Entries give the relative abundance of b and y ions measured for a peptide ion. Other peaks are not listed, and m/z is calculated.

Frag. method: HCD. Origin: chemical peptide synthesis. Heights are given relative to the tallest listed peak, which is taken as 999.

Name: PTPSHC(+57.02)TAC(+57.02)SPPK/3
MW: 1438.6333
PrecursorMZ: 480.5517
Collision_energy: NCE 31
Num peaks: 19
147.113 75 y1
171.113 709 y3²⁺
199.108 330 b2
244.166 438 y2
260.629 29 b5²⁺
340.645 28 b6²⁺
341.218 322 y3
428.250 37 y4
520.251 42 b5
529.231 352 y9²⁺
550.218 36 b10²⁺
572.747 155 y10²⁺
588.281 102 y5
621.274 999 y11²⁺
659.318 106 y6
671.798 273 y12²⁺
760.366 134 y7
920.396 139 y8
1144.487 37 y10

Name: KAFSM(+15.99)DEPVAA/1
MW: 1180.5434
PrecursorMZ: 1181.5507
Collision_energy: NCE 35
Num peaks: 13
161.092 46 y2
200.139 81 b2
260.160 31 y3
347.208 318 b3
357.213 806 y4
434.240 207 b4
486.256 50 y5
581.275 229 b5
696.302 748 b6
825.345 999 b7
922.398 106 b8
1021.466 262 b9
1092.503 190 b10

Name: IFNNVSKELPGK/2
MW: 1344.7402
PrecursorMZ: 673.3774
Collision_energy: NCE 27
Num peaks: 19
147.113 47 y1
204.134 46 y2
261.160 180 b2
301.187 999 y3
375.203 44 b3
414.271 142 y4
489.246 117 b4
543.301 544 y10²⁺
588.314 193 b5
616.835 572 y11²⁺
671.409 47 y6
758.441 503 y7
803.441 39 b7
857.509 150 y8
932.484 208 b8
971.552 145 y9
1045.568 560 b9
1085.595 318 y10
1199.642 27 b11